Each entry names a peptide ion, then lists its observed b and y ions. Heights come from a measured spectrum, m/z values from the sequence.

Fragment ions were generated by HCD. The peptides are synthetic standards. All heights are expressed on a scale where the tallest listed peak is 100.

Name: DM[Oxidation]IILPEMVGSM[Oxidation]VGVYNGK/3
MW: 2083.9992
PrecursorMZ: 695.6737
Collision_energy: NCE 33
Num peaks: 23
147.113 15 y1
204.134 17 y2
263.070 100 b2
318.177 31 y3
376.154 81 b3
442.221 4 y8(2+)
481.241 51 y4
489.238 68 b4
580.309 11 y5
602.322 39 b5
637.330 86 y6
699.375 3 b6
736.399 40 y7
742.350 8 y14(2+)
798.892 4 y15(2+)
828.417 16 b7
883.434 9 y8
959.458 16 b8
970.466 8 y9
1027.488 39 y10
1126.556 10 y11
1257.597 5 y12
1386.639 3 y13

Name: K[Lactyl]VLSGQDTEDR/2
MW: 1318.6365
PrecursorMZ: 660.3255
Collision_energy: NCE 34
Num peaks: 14
175.119 19 y1
290.146 6 y2
300.192 28 b2
413.276 8 b3
419.188 2 y3
500.308 2 b4
510.733 1 y9(2+)
520.236 15 y4
635.263 5 y5
763.322 3 y6
820.343 25 y7
907.375 62 y8
1020.459 100 y9
1119.528 15 y10

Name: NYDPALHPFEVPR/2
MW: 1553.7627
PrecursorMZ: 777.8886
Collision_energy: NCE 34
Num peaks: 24
175.119 19 y1
272.172 9 y2
278.114 20 b2
371.240 10 y3
372.706 3 y6(2+)
393.140 10 b3
441.235 7 y7(2+)
490.193 4 b4
497.777 1 y8(2+)
500.283 3 y4
533.296 2 y9(2+)
561.230 4 b5
581.822 32 y10(2+)
639.336 2 y11(2+)
647.351 4 y5
674.314 5 b6
744.404 100 y6
811.373 5 b7
881.463 38 y7
994.547 14 y8
1065.584 8 y9
1162.637 51 y10
1184.537 2 b10
1277.664 10 y11